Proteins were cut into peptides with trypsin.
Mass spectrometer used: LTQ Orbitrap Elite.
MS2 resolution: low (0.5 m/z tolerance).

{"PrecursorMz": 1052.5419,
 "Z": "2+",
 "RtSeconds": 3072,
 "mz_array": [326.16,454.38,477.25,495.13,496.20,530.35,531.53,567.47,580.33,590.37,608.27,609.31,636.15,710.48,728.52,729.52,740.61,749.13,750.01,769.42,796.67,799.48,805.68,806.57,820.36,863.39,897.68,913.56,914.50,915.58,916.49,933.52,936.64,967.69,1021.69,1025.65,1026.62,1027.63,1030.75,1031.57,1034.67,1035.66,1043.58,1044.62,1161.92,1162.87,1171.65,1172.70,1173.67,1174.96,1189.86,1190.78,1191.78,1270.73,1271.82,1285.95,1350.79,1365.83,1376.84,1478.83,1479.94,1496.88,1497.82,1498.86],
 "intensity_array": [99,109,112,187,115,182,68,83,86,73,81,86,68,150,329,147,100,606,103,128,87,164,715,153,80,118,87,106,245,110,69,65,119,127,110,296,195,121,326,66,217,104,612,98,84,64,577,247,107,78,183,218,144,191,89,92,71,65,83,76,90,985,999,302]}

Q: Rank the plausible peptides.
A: TMFDIPEVKPFAPTPQGTK
Conf.: secure

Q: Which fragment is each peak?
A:
| m/z | ion |
|---|---|
| 530.35 | y5 |
| 728.52 | y7 |
| 799.48 | y8 |
| 1171.65 | y11 |
| 1270.73 | y12 |
| 636.15 | y12++ |
| 1496.88 | y14 |
| 749.13 | y14++ |
| 805.68 | y15++ |
| 936.64 | y17++ |
| 495.13 | b4 |
| 608.27 | b5 |
| 933.52 | b8 |
| 1376.84 | b12 |
| 710.48 | y7-H2O |
| 1478.83 | y14-H2O |
| 796.67 | y15-H2O++ |
| 477.25 | b4-H2O |
| 590.37 | b5-H2O |
| 580.33 | a5 |
| 531.53 | y5 isotope |
| 729.52 | y7 isotope |
| 1172.70 | y11 isotope |
| 1271.82 | y12 isotope |
| 1497.82 | y14 isotope |